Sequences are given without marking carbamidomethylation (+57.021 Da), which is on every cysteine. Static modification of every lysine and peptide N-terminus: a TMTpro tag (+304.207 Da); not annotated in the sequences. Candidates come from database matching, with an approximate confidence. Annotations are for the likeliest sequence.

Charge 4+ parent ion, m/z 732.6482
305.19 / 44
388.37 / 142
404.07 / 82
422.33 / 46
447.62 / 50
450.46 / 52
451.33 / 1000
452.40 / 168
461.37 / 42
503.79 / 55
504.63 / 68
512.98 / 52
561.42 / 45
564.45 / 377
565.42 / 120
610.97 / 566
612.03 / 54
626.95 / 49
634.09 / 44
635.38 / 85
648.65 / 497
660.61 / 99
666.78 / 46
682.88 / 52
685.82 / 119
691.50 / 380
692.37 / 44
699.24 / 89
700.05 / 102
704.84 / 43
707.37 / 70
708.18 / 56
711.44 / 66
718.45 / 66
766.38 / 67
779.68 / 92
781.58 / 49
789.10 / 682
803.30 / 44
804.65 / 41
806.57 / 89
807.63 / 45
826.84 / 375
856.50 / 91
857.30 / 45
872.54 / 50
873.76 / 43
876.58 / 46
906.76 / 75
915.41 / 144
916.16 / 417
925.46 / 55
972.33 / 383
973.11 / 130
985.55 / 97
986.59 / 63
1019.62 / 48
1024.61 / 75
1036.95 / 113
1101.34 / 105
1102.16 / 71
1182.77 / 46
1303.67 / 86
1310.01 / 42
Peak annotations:
- y1, 451.33
- y1 isotope, 452.40
- b8-H2O^2+, 561.42
- y2, 564.45
- y2 isotope, 565.42
- b4, 691.50
- b4 isotope, 692.37
- b10^2+, 699.24
- y14^3+, 779.68
- b5, 806.57
- b5 isotope, 807.63
- y4, 856.50
- y4 isotope, 857.30
- b11^2+, 915.41
- b12^2+, 972.33
- y5, 985.55
- y5 isotope, 986.59
- b7, 1024.61
- b13^2+, 1036.95
- b14^2+, 1101.34
- b15^2+, 1182.77
Peptide call: SVTVDSMDEEKIEEYLK
Est. probability: 99%
Modifications: only the fixed ones; Backbone bonds with an ion: 11 of 16; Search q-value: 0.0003; Protein match: Transcription initiation factor IIE subunit beta (GTF2E2, P29084); Position in protein: 222-238; Neutral mass: 2926.564 Da; Stretches of unproven order: S1-T3, S6-M7, D8-E10

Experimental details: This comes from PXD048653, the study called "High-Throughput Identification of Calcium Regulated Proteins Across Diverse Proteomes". Origin (species): Homo sapiens. Proteome integral solubility alteration (PISA) thermal stability assays were used to find proteins whose thermostability changes with calcium, across human cell lysate, yeast lysate and mouse mitochondria. In these runs, HEK293T lysates treated with EGTA, calcium, magnesium or calcium plus magnesium were heated over a 42-62 °C gradient, and the soluble fractions were TMTpro-multiplexed and fractionated. Sample conditions: strain: HEK293T; material: cell lysate, soluble fraction after heating; treatment: thermal gradient 42-62 °C (PISA); fraction: 2. Protease used: trypsin. The mass spectrometer used was Orbitrap Eclipse, with CID as the fragmentation method. MS2 resolution: low (0.5 m/z tolerance).